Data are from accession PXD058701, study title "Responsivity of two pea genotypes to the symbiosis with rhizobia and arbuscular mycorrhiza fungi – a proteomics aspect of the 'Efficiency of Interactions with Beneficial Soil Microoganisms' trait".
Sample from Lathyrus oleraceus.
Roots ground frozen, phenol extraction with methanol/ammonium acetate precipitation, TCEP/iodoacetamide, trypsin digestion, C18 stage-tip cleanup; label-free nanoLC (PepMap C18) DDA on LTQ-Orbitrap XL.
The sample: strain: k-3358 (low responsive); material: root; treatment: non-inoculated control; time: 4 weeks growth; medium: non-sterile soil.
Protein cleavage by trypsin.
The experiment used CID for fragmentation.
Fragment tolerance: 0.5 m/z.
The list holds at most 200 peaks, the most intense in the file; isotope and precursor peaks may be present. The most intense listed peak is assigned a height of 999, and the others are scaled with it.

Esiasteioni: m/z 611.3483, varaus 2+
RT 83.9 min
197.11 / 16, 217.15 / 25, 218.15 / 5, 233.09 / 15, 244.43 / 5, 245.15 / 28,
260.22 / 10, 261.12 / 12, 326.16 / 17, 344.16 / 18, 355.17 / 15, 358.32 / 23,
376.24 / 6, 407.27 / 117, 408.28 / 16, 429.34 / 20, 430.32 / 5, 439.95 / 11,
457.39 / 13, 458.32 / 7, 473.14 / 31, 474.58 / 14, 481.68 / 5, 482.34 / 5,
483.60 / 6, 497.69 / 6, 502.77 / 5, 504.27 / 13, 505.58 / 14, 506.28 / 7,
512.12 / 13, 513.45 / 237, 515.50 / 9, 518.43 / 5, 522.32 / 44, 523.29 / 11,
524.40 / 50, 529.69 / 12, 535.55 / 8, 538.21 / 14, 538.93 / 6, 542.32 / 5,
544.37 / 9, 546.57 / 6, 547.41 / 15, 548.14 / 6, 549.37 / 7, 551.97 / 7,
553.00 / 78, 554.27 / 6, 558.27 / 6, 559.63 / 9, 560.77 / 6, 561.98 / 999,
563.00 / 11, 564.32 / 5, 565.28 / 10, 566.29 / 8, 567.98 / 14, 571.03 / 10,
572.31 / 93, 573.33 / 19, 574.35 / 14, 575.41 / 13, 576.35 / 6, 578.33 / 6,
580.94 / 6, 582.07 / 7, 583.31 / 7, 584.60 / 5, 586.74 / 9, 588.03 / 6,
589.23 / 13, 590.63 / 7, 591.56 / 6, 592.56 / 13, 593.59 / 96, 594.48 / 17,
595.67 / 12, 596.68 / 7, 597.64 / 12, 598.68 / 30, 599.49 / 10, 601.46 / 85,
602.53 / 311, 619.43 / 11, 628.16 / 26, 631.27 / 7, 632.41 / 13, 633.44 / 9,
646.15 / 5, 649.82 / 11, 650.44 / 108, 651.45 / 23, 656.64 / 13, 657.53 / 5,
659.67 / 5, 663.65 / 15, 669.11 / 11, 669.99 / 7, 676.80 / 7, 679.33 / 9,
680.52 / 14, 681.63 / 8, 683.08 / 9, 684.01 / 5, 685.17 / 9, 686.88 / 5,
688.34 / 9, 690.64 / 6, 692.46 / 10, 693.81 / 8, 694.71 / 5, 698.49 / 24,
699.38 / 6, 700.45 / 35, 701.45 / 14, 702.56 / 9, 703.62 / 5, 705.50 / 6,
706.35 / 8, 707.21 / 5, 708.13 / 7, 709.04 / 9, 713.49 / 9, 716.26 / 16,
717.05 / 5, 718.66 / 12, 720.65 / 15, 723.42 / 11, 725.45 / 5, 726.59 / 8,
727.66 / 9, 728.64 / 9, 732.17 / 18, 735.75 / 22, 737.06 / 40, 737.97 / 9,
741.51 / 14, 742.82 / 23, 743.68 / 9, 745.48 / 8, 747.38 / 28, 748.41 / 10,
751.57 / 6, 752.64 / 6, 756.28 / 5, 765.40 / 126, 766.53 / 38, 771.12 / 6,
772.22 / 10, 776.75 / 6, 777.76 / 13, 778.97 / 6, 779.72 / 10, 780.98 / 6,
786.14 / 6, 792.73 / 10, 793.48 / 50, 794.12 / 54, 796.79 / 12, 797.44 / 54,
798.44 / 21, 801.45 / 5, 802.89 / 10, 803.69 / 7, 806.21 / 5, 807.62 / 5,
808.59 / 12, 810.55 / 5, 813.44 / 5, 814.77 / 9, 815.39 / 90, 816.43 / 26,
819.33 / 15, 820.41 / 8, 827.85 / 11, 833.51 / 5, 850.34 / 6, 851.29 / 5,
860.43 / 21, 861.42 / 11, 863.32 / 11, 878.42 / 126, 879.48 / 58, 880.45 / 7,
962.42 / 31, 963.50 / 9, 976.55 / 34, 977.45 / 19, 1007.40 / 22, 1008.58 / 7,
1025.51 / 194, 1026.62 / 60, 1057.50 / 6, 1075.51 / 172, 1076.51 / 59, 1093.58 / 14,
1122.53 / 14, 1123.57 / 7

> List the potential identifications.
VPFLDKDFIK
How sure: 99%

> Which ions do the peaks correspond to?
407.27 y3+
522.32 y4+
650.44 y5+
765.40 y6+
878.42 y7+
1025.51 y8+
513.45 y8++
561.98 y9++
572.31 b5+
700.45 b6+
815.39 b7+
962.42 b8+
1075.51 b9+
747.38 y6-H2O+
860.43 y7-H2O+
797.44 b7-H2O+
602.53 prec-H2O++
408.28 y3+ iso1
523.29 y4+ iso1
573.33 b5+ iso1
651.45 y5+ iso1
701.45 b6+ iso1
748.41 y6-H2O+ iso1
766.53 y6+ iso1
816.43 b7+ iso1
861.42 y7-H2O+ iso1
879.48 y7+ iso1
963.50 b8+ iso1
1026.62 y8+ iso1
1076.51 b9+ iso1

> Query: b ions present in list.
b5, b6, b7, b8 and b9.

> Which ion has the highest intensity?
m/z 561.98 is identified as y9++, representing the last 9 residues (PFLDKDFIK), charge 2+.

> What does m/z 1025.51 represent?
The peak at m/z 1025.51 is assigned to y8+, which represents the last 8 residues (FLDKDFIK), charge 1+.